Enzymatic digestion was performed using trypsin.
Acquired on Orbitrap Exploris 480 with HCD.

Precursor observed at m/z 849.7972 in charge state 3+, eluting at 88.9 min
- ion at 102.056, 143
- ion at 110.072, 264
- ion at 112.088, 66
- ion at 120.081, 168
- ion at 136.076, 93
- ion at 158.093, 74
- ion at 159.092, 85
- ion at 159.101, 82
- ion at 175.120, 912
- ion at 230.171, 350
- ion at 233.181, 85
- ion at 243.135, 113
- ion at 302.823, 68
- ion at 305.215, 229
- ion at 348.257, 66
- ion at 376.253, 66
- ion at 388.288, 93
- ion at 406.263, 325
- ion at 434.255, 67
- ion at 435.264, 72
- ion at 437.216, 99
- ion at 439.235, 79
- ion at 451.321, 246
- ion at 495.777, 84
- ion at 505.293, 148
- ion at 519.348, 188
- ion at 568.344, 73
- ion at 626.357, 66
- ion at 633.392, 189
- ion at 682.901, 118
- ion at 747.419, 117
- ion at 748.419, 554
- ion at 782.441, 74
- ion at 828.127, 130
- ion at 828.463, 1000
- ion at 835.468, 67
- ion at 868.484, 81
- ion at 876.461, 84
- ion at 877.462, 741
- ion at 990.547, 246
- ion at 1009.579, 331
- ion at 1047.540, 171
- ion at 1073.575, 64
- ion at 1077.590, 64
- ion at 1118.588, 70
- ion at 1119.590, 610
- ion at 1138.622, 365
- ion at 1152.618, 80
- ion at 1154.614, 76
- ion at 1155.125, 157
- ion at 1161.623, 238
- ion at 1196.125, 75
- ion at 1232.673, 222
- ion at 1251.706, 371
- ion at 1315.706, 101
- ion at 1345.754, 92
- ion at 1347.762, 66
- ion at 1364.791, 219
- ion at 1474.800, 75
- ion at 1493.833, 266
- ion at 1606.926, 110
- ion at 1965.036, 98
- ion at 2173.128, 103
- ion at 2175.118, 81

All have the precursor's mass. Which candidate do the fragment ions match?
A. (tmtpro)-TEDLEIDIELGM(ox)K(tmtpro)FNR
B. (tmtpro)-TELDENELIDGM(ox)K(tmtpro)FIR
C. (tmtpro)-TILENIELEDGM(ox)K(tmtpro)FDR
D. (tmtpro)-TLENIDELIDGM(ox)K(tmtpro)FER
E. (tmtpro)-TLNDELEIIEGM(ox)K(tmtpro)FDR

Option E: (tmtpro)-TLNDELEIIEGM(ox)K(tmtpro)FDR.

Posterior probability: 0.99
Fragment assignments:
102.056  imm. E
112.088  imm. R-NH3
120.081  imm. F
158.093  y1-NH3
175.120  y1
305.215  whole tag
406.263  b1
435.264  y4^2
437.216  y3
519.348  b2
633.392  b3
748.419  b4
828.463  precursor-CH4SO^3
877.462  b5
990.547  b6
1009.579  y6-CH4SO
1073.575  y6
1119.590  b7
1138.622  y7-CH4SO
1232.673  b8
1251.706  y8-CH4SO
1315.706  y8
1345.754  b9
1364.791  y9-CH4SO
1474.800  b10
1493.833  y10-CH4SO
1606.926  y11-CH4SO
1965.036  y14-CH4SO